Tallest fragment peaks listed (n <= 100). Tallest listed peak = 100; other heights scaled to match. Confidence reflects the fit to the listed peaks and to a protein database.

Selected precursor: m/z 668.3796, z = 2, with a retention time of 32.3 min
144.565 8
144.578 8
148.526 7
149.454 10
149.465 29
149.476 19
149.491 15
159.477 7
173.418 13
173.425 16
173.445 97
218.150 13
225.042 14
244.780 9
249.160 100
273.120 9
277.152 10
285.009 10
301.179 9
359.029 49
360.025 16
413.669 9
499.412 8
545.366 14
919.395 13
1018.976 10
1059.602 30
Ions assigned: 218.150 [y2+], 249.160 [a2+], 273.120 [internal GNT], 277.152 [b2+], 545.366 [y5+], 1059.602 [y10+]
Candidate: YIGNTLETIIAK
Confidence: fairly high
PTMs: none
Elemental formula: C61H102N14O19
Calculated monoisotopic mass: 1334.7446 Da
Mass error: +0.1 ppm
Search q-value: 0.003
Species: Clostridioides difficile
Residues the ladder does not order: Y1-I2, G3-E7, T8-I10, A11-K12

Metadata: organism=Clostridioides difficile 630. The proteins had been digested by trypsin. MS2 spectra: HCD, acquired on Orbitrap Fusion.